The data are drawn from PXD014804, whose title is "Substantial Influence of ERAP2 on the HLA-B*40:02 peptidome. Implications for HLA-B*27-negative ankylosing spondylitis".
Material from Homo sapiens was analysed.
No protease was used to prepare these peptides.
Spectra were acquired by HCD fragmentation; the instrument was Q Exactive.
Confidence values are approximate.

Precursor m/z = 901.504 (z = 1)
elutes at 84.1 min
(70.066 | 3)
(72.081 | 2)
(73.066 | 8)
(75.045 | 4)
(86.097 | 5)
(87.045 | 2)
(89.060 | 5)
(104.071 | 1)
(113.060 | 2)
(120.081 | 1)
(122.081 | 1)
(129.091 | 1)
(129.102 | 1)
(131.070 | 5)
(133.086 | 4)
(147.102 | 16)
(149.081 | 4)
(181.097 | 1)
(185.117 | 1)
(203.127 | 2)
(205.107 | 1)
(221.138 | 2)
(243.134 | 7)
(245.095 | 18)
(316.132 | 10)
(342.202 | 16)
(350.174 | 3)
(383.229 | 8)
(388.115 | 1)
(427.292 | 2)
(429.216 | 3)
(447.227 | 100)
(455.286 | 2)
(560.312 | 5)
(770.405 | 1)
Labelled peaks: y4 447.227, int. PM[Oxidation] 245.095, b3 342.202, int. PM[Oxidation]A 316.132, y4-CH4SO 383.229, b2 243.134, y5 560.312, immonium L/I 86.097, y3 350.174, y4-H2O 429.216, immonium P 70.066, a4 427.292, immonium V 72.081, b4 455.286, b7 770.405
Possible sequences: {"LEVIPM[Oxidation]AL": 0.99}
Calculated monoisotopic mass: 900.4990 Da; Intensity explained: 74%; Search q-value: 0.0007; From protein: T-complex protein 1 subunit epsilon (CCT5, P48643); Location: 455-462; Observed mass: 900.497 Da; Residues whose order the peaks leave open: L1-E2, M6-A7